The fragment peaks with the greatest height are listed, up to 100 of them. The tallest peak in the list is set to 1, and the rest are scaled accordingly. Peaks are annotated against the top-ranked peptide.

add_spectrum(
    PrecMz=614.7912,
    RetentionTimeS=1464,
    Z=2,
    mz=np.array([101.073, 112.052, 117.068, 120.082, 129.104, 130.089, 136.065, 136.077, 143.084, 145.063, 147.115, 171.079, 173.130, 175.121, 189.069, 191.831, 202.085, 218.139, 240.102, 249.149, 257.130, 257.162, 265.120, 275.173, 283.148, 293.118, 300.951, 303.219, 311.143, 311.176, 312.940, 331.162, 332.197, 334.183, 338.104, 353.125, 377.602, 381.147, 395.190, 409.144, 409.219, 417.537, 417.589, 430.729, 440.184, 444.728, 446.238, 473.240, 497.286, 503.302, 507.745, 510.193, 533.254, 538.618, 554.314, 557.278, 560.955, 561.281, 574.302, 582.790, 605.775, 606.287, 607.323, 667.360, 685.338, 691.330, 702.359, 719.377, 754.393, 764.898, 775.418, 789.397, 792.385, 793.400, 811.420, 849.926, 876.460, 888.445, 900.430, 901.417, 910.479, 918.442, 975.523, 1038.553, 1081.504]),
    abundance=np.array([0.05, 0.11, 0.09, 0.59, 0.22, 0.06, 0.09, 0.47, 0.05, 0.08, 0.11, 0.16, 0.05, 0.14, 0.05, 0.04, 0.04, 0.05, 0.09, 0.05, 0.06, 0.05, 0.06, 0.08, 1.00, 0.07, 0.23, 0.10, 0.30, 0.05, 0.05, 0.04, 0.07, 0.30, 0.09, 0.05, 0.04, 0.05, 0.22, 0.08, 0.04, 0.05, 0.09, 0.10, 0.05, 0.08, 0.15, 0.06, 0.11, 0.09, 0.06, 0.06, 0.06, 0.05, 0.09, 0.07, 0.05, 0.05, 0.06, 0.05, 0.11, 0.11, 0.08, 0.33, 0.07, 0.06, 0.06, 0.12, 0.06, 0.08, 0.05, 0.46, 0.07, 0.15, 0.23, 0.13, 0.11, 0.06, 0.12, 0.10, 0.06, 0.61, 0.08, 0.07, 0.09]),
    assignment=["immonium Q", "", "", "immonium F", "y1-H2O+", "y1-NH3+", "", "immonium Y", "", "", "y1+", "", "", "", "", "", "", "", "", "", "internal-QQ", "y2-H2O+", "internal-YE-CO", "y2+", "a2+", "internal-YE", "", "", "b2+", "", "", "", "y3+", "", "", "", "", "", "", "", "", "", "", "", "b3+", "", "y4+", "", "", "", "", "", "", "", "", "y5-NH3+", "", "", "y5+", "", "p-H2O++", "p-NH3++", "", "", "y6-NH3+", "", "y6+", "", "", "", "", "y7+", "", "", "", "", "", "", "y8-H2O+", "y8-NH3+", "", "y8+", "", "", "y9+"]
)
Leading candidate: FYESQQNGQK
Match probability: 0.99
Runners-up: none in contention
Modifications: none; Calculated monoisotopic mass: 1227.5520 Da; Intensity explained: 50%; Cleavages seen: 9 of 9; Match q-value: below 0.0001; Order taken from the database: none

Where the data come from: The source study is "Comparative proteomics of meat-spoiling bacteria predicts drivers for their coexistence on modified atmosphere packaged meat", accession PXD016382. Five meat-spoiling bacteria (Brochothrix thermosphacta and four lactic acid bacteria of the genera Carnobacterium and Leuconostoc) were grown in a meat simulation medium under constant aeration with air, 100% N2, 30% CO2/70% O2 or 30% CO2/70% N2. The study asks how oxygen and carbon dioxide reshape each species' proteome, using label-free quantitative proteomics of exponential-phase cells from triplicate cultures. Conditions of this sample: material: bacterial cells; medium: meat simulation medium; time: exponential growth phase. The digesting enzyme was trypsin. Recorded with HCD fragmentation (instrument: Q Exactive HF-X).